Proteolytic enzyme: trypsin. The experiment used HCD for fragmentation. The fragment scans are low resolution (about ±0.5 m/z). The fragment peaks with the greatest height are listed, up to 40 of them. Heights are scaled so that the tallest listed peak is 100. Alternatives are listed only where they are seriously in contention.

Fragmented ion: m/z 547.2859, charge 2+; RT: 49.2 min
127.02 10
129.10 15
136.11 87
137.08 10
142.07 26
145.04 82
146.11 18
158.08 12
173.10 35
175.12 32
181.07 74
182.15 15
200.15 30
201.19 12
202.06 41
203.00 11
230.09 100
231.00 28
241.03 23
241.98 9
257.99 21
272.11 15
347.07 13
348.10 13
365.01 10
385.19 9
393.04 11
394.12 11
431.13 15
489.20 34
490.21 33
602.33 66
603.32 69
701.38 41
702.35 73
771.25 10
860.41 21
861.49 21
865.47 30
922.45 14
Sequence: [Carbamidomethyl]-DGYVLSLNR (confidence 0.65); else D[Carbamidomethyl]GYVLSLNR (confidence 0.10)
Positional isomers that this scan does not fully resolve.
Peaks accounted for (top candidate):
127.02 10 n/a
129.10 15 n/a
136.11 87 Imm-Y
137.08 10 n/a
142.07 26 n/a
145.04 82 a1
146.11 18 n/a
158.08 12 y1-NH3
173.10 35 b1
175.12 32 y1
181.07 74 n/a
182.15 15 n/a
200.15 30 n/a
201.19 12 n/a
202.06 41 a2
203.00 11 n/a
230.09 100 b2
231.00 28 n/a
241.03 23 n/a
241.98 9 n/a
257.99 21 n/a
272.11 15 y2-NH3
347.07 13 n/a
348.10 13 n/a
365.01 10 a3
385.19 9 y3-NH3
393.04 11 b3
394.12 11 n/a
431.13 15 n/a
489.20 34 y4
490.21 33 n/a
602.33 66 y5
603.32 69 n/a
701.38 41 y6
702.35 73 n/a
771.25 10 n/a
860.41 21 n/a
861.49 21 n/a
865.47 30 n/a
922.45 14 n/a